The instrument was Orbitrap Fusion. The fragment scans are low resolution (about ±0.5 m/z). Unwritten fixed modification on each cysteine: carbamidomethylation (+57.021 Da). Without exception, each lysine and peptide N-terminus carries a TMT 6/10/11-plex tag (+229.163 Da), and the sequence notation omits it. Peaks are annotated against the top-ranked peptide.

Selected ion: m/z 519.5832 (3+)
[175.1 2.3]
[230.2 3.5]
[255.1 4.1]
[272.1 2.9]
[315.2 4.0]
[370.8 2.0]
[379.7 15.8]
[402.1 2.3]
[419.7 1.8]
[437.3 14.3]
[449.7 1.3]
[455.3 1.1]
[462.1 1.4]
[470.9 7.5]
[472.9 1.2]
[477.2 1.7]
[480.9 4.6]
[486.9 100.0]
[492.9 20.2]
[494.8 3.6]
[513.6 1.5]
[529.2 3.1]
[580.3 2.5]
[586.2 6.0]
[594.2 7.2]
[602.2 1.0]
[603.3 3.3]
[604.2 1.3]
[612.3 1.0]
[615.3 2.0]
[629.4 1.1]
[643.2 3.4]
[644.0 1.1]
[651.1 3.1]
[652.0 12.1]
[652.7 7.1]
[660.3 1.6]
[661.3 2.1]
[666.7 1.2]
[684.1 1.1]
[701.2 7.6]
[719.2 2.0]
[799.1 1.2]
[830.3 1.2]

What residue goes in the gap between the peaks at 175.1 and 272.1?
Here the gap is 97.0, a match for proline (P) with its residue mass of 97.1.

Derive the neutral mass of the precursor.
Using (m/z − 1.00728) × 3, the mass is 1555.728 Da.

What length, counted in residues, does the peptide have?
Peptide length = 9 residues.

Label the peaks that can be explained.
175.1 = y1+; 255.1 = y2-NH3+; 272.1 = y2+; 315.2 = y3++; 370.8 = y4-H2O++; 379.7 = y4++; 402.1 = b2+; 437.3 = y5++; 486.9 = precursor-H3PO4+++; 494.8 = y6++; 529.2 = y7-H3PO4++; 586.2 = b4-H3PO4+; 594.2 = b7-H3PO4++; 701.2 = b5-H3PO4+; 830.3 = b6-H3PO4+

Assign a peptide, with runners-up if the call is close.
1) GDS[+79.9663]DDEKPR: very strong

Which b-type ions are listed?
b2.

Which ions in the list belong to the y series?
y1, y2, y3, y4, y5 and y6.

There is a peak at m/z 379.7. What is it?
The peak at m/z 379.7 is the ion y4++, which here means the last 4 residues (EKPR), charge 2+.